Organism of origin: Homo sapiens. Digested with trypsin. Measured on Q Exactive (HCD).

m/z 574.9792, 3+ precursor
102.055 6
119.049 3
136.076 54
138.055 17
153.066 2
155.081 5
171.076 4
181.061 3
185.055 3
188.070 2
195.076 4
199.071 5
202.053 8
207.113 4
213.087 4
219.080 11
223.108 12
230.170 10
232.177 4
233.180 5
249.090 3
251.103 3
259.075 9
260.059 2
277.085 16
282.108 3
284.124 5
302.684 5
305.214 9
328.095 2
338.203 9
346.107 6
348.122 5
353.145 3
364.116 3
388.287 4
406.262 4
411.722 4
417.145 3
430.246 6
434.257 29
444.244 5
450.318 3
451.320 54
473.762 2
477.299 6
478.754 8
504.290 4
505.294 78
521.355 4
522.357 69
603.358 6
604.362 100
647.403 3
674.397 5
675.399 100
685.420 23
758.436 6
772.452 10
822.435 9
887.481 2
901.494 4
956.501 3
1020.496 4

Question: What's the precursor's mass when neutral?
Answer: A neutral mass of 1721.916 Da follows from (m/z − 1.00728) × 3.

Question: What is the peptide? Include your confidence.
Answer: [TMTpro]-EAVAM[Oxidation]ESYAK[TMTpro] - very strong

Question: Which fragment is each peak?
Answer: 102.055 [Imm-E], 136.076 [Imm-Y], 219.080 [internal AM[Oxidation]], 223.108 [internal SY-CO], 249.090 [internal M[Oxidation]E-CO], 251.103 [internal SY], 259.075 [internal M[Oxidation]E-H2O], 277.085 [internal M[Oxidation]E], 305.214 [cleaved tag], 346.107 [internal M[Oxidation]ES-H2O], 348.122 [internal AM[Oxidation]E], 364.116 [internal M[Oxidation]ES], 406.262 [a(1)], 434.257 [b(1)], 451.320 [y(1)], 477.299 [a(2)], 505.294 [b(2)], 522.357 [y(2)], 604.362 [b(3)], 647.403 [a(4)], 675.399 [b(4)], 685.420 [y(3)], 758.436 [b(5)-CH4SO], 772.452 [y(4)], 822.435 [b(5)], 887.481 [b(6)-CH4SO], 901.494 [y(5)], 1020.496 [b(7)-H2O]

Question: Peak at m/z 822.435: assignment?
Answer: The ion observed at m/z 822.435 is b(5). It represents the first 5 residues (EAVAM), charge 1+.

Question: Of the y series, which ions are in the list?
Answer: y1, y2, y3, y4 and y5.